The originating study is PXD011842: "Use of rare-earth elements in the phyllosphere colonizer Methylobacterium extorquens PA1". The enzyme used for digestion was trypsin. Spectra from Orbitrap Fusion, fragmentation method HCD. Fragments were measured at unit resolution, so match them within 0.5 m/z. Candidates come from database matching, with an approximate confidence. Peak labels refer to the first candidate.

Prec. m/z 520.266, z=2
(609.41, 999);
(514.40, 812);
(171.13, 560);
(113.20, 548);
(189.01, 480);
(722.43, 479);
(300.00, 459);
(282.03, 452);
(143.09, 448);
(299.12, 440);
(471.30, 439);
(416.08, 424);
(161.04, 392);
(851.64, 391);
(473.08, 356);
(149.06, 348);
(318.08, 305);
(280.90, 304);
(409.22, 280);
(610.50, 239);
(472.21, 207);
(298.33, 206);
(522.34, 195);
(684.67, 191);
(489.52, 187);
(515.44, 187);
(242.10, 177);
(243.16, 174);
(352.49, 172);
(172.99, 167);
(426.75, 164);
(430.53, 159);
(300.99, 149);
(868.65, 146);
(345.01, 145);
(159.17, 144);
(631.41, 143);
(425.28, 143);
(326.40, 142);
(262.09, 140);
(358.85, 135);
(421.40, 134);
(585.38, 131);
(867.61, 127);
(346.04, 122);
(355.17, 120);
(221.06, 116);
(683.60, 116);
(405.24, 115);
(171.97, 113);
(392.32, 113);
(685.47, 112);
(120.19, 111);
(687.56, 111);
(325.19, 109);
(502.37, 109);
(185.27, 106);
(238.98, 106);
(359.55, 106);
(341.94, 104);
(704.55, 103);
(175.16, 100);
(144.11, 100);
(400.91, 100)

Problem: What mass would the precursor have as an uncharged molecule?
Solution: 1038.517 Da, where the mass equals 2 times (m/z − 1.00728).

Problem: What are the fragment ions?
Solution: 175.16 y1 | 262.09 y2 | 409.22 y3 | 522.34 y4 | 609.41 y5 | 722.43 y6 | 851.64 y7 | 189.01 b2 | 318.08 b3 | 631.41 b6 | 171.13 b2-18 | 161.04 a2 | 120.19 imm(F) | 610.50 y5 iso1

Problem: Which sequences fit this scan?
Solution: GMELSLFSR (99%)

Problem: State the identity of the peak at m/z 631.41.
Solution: m/z 631.41 corresponds to b6, i.e. the first 6 residues (GMELSL), charge 1+.